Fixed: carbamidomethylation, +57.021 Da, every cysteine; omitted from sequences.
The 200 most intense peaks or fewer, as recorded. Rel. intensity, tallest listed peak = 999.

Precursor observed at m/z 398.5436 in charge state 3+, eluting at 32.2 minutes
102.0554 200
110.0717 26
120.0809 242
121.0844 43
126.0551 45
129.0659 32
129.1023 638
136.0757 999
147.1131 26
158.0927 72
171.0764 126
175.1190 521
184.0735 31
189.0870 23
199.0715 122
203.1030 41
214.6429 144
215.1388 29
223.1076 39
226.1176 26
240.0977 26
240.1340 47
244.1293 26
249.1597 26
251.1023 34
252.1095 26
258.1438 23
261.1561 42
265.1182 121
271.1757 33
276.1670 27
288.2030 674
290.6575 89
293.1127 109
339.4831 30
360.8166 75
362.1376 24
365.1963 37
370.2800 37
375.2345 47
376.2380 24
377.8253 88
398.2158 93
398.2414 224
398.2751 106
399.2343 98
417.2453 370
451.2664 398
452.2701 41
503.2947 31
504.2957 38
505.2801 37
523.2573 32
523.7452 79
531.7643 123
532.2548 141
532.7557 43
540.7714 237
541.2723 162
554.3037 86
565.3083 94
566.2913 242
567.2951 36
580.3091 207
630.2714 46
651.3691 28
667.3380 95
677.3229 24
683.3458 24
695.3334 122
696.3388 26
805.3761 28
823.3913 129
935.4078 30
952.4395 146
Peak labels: 102.06 imm. E, 136.08 imm. Y, 158.09 y1-NH3, 175.12 y1, 240.13 internal KE-H2O, 258.14 internal KE, 271.18 y2-NH3, 288.20 y2, 451.27 y3, 452.27 y3 13C, 531.76 y8-H2O++, 532.25 y8-NH3++, 532.76 y8-NH3++ 13C, 540.77 y8++, 541.27 y8++ 13C, 566.29 y4, 567.30 y4 13C, 677.32 y5-H2O, 695.33 y5, 696.34 y5 13C, 805.38 y6-H2O, 823.39 y6, 935.41 y7-NH3, 952.44 y7
Assignment: IKEQEDYIR, firm, 99%
Chemical formula: C52H84N14O18; Calculated mass: 1192.6088 Da; Error: +0.1 ppm; Intensity explained: 52%; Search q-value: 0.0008; Source protein: Centrosomal protein of 170 kDa (Cep170, Q6A065); Residues whose order the peaks leave open: none

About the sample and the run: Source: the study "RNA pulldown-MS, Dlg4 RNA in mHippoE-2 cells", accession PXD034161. Sample source (organism): Mus musculus. Experimental condition: strain: mHippoE-2; material: hippocampal cell line lysate; extract: RNA pulldown, streptavidin-agarose, biotin elution. The protein sample was treated with trypsin for digestion. Recorded on Q Exactive HF.